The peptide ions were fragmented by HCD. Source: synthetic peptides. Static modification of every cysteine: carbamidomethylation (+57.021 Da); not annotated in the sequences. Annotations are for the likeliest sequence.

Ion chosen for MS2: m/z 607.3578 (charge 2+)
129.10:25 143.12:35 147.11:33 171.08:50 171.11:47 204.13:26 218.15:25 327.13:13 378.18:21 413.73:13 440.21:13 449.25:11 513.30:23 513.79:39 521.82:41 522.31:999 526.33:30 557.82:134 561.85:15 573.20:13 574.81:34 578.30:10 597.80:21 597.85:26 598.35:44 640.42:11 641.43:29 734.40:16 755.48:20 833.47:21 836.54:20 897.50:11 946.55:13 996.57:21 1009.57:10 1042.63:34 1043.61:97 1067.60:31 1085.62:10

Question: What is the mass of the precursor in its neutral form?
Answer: First m/z − 1.00728, then × 2: 1212.701 Da.

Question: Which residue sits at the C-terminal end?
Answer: Lysine, written K.

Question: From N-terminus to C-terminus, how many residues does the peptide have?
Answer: It has 11 residues.

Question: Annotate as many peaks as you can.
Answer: {"y1-H2O": 129.10, "a2": 143.12, "y1": 147.11, "b2": 171.11, "y2": 218.15, "y3": 378.18, "y9-H2O++": 513.30, "y9-NH3++": 513.79, "y9++": 522.31, "y10++": 557.82, "y5": 578.30, "prec-H2O++": 598.35, "y6": 734.40, "y7": 833.47, "b8": 836.54, "y8": 946.55, "b9": 996.57, "y9": 1043.61, "b10": 1067.60}

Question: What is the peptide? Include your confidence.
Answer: VAPLVRSLCAK, probability 99%

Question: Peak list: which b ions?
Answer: b2, b8, b9 and b10.

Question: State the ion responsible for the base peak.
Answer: The ion observed at m/z 522.31 is y9++. It represents the last 9 residues (PLVRSLCAK), charge 2+.

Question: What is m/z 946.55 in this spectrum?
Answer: The ion y8 gives the peak at m/z 946.55; it corresponds to the last 8 residues (LVRSLCAK), charge 1+.